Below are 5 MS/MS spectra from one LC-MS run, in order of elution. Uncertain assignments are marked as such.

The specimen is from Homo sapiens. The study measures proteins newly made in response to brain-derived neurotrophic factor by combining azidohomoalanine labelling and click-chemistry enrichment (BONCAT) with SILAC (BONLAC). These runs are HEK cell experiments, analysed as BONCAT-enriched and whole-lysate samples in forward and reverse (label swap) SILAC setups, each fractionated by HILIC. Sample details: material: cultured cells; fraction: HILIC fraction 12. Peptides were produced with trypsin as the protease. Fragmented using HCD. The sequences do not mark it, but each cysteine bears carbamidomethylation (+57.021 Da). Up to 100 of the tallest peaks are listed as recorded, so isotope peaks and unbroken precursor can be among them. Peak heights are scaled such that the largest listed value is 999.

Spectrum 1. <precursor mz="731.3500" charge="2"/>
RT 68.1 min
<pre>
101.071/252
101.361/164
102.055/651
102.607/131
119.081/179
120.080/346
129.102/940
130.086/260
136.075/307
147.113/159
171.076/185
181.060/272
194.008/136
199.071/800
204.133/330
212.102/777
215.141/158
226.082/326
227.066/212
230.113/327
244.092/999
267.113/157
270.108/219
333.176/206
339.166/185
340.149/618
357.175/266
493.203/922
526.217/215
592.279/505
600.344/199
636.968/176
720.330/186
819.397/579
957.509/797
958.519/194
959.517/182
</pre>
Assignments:
y1 +K: 147.113
y2 +G: 204.133
y3 +E: 333.176
y4 +C: 493.203
y5 +V: 592.279
y6 +Q: 720.330
y7 +V: 819.397
b2 +QD: 244.092
b3 +L: 357.175
y1-H2O: 129.102
y1-NH3: 130.086
b2-H2O: 226.082
b2-NH3: 227.066
b3-H2O: 339.166
b3-NH3: 340.149
b5-NH3: 526.217
a1: 101.071
Imm-E: 102.055
Sequences that fit:
1) QDLADVVQVCEGK as its M+1 isotope [90%]
Mods: only the fixed ones | Explained intensity: 58% | Organism: Homo sapiens

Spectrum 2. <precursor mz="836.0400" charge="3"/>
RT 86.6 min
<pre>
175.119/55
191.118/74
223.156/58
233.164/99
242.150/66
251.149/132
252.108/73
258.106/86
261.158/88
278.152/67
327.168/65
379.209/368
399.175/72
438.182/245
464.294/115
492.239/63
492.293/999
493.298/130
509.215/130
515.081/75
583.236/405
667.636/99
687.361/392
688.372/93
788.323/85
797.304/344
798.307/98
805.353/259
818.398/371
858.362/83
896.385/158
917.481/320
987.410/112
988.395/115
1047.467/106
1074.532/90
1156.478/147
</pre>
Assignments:
y2 +MK: 278.152
y3 +C: 438.182
y4 +A: 509.215
y6 +CQ: 797.304
y7 +V: 896.385
y9 +EM: 1156.478
b2 +HL: 251.149
b4 +GA: 379.209
b5 +I: 492.293
b11: 1074.532
b15²⁺: 805.353
a2: 223.156
a5: 464.294
internal LGA: 242.150
internal QE: 258.106
internal PPESGD: 583.236
b5+i: 493.298
y6+i: 798.307
Sequences that fit:
1) HLGAIPPESGDFQEMVCQACMK as its M+1 isotope [90%]
Mods: only the fixed ones | Explained intensity: 61% | Organism: Homo sapiens

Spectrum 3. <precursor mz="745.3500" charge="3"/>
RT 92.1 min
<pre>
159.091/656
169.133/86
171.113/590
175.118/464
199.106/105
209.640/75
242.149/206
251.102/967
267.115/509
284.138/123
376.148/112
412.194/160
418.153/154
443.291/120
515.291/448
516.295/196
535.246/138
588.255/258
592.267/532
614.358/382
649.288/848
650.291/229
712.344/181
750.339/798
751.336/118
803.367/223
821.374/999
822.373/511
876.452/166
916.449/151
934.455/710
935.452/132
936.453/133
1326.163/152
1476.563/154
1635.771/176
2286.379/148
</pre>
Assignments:
y1 +R: 175.118
y5: 535.246
y6 +G: 592.267
y7 +G: 649.288
y8 +T: 750.339
y9 +A: 821.374
y10 +L: 934.455
b2 +AV: 171.113
b3 +A: 242.149
b5 +WC: 588.255
y9-H2O: 803.367
y10-H2O: 916.449
internal PW: 284.138
internal PWQ: 412.194
internal AWC: 418.153
Imm-W: 159.091
y7+i: 650.291
y8+i: 751.336
y9+i: 822.373
y10+i: 935.452
y10+2i: 936.453
Sequences that fit:
1) AVAWCPWQSN(+0.98)VLATGGGTSDR [35%]
2) AVAWCPWQ(+0.98)SNVLATGGGTSDR [35%]
3) AVAWCPWQSNVLATGGGTSDR as its M+1 isotope [25%]
Organism: Homo sapiens

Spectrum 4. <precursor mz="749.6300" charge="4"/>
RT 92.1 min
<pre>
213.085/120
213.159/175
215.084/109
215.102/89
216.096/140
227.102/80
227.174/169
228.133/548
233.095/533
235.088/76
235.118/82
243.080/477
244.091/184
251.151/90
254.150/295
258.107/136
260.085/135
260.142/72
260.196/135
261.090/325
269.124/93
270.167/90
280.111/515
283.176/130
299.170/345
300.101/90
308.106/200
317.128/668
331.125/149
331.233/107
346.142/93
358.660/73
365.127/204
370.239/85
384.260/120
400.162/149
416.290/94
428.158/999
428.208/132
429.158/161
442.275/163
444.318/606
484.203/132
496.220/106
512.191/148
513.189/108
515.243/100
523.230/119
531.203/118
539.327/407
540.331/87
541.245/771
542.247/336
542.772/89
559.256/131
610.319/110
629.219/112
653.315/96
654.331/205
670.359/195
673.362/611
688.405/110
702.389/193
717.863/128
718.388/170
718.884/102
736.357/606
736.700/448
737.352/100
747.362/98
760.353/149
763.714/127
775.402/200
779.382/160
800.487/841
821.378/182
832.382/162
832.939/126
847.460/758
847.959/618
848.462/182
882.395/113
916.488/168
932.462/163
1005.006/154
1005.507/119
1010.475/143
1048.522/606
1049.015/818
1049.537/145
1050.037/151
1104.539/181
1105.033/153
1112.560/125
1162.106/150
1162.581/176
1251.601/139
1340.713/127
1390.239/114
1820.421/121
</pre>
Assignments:
y2 +LK: 260.196
y3 +A: 331.233
y4 +I: 444.318
y7 +IQD: 800.487
y12²⁺: 670.359
y15²⁺ +PEK: 847.460
y18²⁺ +AED: 1005.006
y19²⁺ +S: 1048.522
y20²⁺ +Q: 1112.560
y21²⁺ +V: 1162.106
b2 +EM: 261.090
b5 +GQL: 559.256
b2-H2O: 243.080
b3-H2O: 300.101
b4-H2O: 428.158
b5-H2O: 541.245
b6-H2O: 654.331
a2: 233.095
internal GQL: 299.170
internal MGQ: 317.128
b4-H2O+i: 429.158
b5-H2O+i: 542.247
y15²⁺+i: 847.959
y15²⁺+2i: 848.462
y18²⁺+i: 1005.507
y19²⁺+i: 1049.015
Sequences that fit:
1) EMGQLIVQSAEDPEKSESHVIQDIALK as its M+1 isotope [55%]
2) EMGQLIVQ(+0.98)SAEDPEKSESHVIQDIALK [30%]
Organism: Homo sapiens

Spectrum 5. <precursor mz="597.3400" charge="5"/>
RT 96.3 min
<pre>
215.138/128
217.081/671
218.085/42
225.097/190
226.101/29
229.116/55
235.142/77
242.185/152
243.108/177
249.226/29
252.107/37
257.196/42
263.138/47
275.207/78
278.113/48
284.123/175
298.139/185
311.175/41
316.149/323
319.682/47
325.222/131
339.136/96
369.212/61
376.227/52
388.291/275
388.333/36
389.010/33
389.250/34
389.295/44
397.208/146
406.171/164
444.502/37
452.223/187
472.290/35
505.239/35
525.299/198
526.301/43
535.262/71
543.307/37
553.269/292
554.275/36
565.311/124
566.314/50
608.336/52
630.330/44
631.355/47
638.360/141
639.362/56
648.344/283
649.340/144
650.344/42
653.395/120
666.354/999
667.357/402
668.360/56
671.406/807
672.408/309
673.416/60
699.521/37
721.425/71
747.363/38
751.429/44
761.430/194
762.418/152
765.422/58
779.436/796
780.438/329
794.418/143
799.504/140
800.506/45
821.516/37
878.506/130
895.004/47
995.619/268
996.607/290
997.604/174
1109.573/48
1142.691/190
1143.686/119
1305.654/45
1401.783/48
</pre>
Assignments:
y2 +KK: 275.207
y3 +L: 388.291
y6 +PAD: 671.406
y7 +K: 799.504
y9 +PV: 995.619
y10 +F: 1142.691
b2 +TL: 215.138
b5 +SHN: 553.269
b6 +L: 666.354
b7 +L: 779.436
b8 +V: 878.506
y2-H2O: 257.196
y6-H2O: 653.395
b5-H2O: 535.262
b6-H2O: 648.344
b7-H2O: 761.430
b7-NH3: 762.418
a6: 638.360
internal SE: 217.081
internal SH: 225.097
internal EV: 229.116
internal VY-CO: 235.142
internal LK: 242.185
internal HN: 252.107
internal VY: 263.138
internal PAD: 284.123
internal VSE-H2O: 298.139
internal VSE: 316.149
internal PVK: 325.222
internal PADL: 397.208
internal LSHN: 452.223
internal KFPV: 472.290
internal PADLK: 525.299
internal PVKPAD: 608.336
internal SE+i: 218.085
internal SH+i: 226.101
internal PADLK+i: 526.301
b5+i: 554.275
a6+i: 639.362
b6+i: 667.357
b6+2i: 668.360
y6+i: 672.408
y6+2i: 673.416
b7+i: 780.438
y7+i: 800.506
y10+i: 1143.686
Sequences that fit:
1) TLSHNLLVSEVYN(+0.98)QLKFPVKPADLKK [40%]
2) TLSHNLLVSEVYNQ(+0.98)LKFPVKPADLKK [30%]
3) TLSHNLLVSEVYNQLKFPVKPADLKK as its M+1 isotope [20%]
Organism: Homo sapiens